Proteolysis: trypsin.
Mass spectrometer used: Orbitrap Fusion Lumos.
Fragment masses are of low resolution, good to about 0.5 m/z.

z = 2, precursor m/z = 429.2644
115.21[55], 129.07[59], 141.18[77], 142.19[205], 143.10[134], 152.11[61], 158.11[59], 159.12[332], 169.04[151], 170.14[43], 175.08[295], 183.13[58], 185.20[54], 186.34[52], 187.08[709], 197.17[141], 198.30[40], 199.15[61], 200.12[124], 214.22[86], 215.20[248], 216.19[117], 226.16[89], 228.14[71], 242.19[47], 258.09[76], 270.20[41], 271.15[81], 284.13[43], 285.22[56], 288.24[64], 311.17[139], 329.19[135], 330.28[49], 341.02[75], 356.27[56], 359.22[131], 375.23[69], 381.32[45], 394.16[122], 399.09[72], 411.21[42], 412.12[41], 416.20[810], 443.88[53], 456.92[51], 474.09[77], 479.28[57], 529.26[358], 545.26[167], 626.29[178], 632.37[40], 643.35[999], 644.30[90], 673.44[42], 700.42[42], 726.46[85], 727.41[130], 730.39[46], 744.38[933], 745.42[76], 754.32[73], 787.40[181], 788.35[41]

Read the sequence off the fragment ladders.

The neutral mass of the precursor (m/z 429.2644, 2+) is 856.514 Da.

Reading the y ions from the C-terminus, with water plus a proton (19.018) as the start:
y1 175.08: +156.06 = R
y2 288.24: +113.16 = L/I
y3 359.22: +70.98 = A
y4 416.20: +56.98 = G
y5 529.26: +113.06 = L/I
y6 643.35: +114.09 = N
y7 744.38: +101.03 = T
What is left from the last y ion to MH+: 113.14 = L/I

The b ladder begins at 1.007 (a proton) and is read from the N-terminus:
b2 215.20: +214.19 = a gap (could be D + V, or L/I + T, in either order)
b3 329.19: +113.99 = N

For the matched peptide, ITNLGALR, the calculated mass is 856.513 Da. Caveat: nothing in these steps tells L from I.

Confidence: high
Explained peaks: 158.11 -> y1-NH3 | 175.08 -> y1 | 187.08 -> a2 | 197.17 -> b2-H2O | 215.20 -> b2 | 270.20 -> y2-H2O | 271.15 -> y2-NH3 | 288.24 -> y2 | 311.17 -> b3-H2O | 329.19 -> b3 | 359.22 -> y3 | 416.20 -> y4 | 529.26 -> y5 | 626.29 -> y6-NH3 | 643.35 -> y6 | 644.30 -> y6 isotope | 726.46 -> y7-H2O | 727.41 -> y7-NH3 | 744.38 -> y7 | 745.42 -> y7 isotope